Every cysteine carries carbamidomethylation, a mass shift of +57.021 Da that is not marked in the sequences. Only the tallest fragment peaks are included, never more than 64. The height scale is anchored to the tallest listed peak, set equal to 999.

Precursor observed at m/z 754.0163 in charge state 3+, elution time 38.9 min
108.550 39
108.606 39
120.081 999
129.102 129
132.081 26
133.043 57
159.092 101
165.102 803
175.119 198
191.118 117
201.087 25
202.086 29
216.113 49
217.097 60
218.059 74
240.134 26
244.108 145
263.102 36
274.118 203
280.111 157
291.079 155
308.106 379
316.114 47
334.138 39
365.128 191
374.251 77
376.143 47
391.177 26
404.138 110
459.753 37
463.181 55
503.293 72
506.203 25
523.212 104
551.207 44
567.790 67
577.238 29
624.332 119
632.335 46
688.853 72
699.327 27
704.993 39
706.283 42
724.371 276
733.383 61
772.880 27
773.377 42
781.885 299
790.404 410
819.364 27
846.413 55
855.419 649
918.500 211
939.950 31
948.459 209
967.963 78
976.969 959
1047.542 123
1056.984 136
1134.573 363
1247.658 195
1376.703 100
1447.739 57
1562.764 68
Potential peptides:
* FCGWFDAELSEKGTEEAKR, firm, 99%
Monoisotopic mass: 2259.0266 Da
Precursor error: +0.2 ppm
Source protein: Phosphoglycerate mutase 2 (PGAM2, P15259)
Residues: 22-40
Species: Homo sapiens
Stretches of unproven order: A17-K18
Assignments: y1 (175.119); y3 (374.251); y4 (503.293); y5 (632.335); y6 (733.383); y7 (790.404); y8 (918.500); y8++ (459.753); y9 (1047.542); y10 (1134.573); y10++ (567.790); y11 (1247.658); y11++ (624.332); y12 (1376.703); y12++ (688.853); y13 (1447.739); y13++ (724.371); y14 (1562.764); y14++ (781.885); y15++ (855.419); y16++ (948.459); y17++ (976.969); y18++ (1056.984); y18+++ (704.993); b2 (308.106); b3 (365.128); b4 (551.207); y7-NH3 (773.377); y14-H2O++ (772.880); y15-H2O++ (846.413); y16-NH3++ (939.950); y17-H2O++ (967.963); a2 (280.111); a4 (523.212); AE internal (201.087); GW-CO internal (216.113); CG internal (218.059); GW internal (244.108); FD internal (263.102); DAE internal (316.114); FDA internal (334.138); GWF internal (391.177); CGW internal (404.138); FDAE internal (463.181); GWFD internal (506.203); imm F (120.081); imm C(cam) (133.043); imm W (159.092)

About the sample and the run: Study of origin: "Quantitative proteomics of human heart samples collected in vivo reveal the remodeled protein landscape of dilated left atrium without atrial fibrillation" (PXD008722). The analysed material came from Homo sapiens. Sample details: material: right atrium biopsy; clinical group: mitral valve regurgitation; fraction: 6. Protein cleavage by trypsin. Fragment spectra were generated by HCD and measured on Q Exactive.